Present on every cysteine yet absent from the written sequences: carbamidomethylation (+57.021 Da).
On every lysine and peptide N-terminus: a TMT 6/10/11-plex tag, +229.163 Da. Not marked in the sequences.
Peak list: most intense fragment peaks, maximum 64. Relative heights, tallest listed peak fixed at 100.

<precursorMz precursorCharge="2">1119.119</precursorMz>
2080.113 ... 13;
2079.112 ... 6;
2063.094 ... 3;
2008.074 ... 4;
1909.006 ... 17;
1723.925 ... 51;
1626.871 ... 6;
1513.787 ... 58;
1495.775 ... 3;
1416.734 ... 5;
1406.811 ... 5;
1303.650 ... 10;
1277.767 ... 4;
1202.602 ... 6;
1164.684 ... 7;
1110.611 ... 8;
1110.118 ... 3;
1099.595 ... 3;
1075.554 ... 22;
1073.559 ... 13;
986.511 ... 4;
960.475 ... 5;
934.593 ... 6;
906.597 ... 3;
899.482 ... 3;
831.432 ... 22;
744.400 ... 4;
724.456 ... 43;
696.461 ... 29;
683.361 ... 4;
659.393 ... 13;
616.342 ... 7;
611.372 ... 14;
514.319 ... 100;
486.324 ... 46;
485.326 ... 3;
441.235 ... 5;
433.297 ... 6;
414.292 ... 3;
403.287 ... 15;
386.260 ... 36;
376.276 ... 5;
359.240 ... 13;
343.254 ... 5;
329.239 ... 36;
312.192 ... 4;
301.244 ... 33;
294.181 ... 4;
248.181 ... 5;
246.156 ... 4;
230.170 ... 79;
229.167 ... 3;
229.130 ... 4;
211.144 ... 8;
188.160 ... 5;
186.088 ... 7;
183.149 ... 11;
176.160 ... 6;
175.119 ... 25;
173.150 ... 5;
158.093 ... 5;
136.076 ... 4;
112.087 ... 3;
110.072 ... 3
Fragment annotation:
m/z 112.087: R-NH3 immonium
m/z 158.093: y1-NH3
m/z 175.119: y1
m/z 183.149: internal PL-CO
m/z 186.088: internal GQ
m/z 211.144: internal PL
m/z 229.130: y2-NH3
m/z 230.170: cleaved tag
m/z 246.156: y2
m/z 294.181: internal PLT-H2O
m/z 301.244: a1
m/z 312.192: internal PLT
m/z 329.239: b1
m/z 359.240: y3
m/z 386.260: b2
m/z 441.235: internal PLTE
m/z 486.324: a3
m/z 514.319: b3
m/z 611.372: b4
m/z 616.342: y6
m/z 683.361: internal PLTELE
m/z 696.461: a5
m/z 724.456: b5
m/z 744.400: y7
m/z 831.432: y8
m/z 906.597: a7
m/z 934.593: b7
m/z 960.475: y9
m/z 1073.559: y10
m/z 1110.118: precursor-H2O^2+
m/z 1110.611: precursor-NH3^2+
m/z 1164.684: b9
m/z 1202.602: y11
m/z 1277.767: b10
m/z 1303.650: y12
m/z 1406.811: b11
m/z 1416.734: y13
m/z 1495.775: y14-H2O
m/z 1513.787: y14
m/z 1626.871: y15
m/z 1723.925: y16
m/z 1909.006: y18
Proposed peptide: VGQPLPLTELESQGAELAR
Est. probability: 99%
Monoisotopic mass: 2236.2266 Da | Matched intensity: 84% | Backbone bonds with an ion: 16 of 18 | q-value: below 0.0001 | Measured neutral mass: 2236.223 Da | Order not shown by the fragments: G14-E16

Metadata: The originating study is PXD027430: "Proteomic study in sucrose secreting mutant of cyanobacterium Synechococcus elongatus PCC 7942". Source species: Synechococcus elongatus PCC 7942 = FACHB-805. Experimental condition: strain: PCC 7942. Proteolytic enzyme: trypsin. The data come from Q Exactive HF.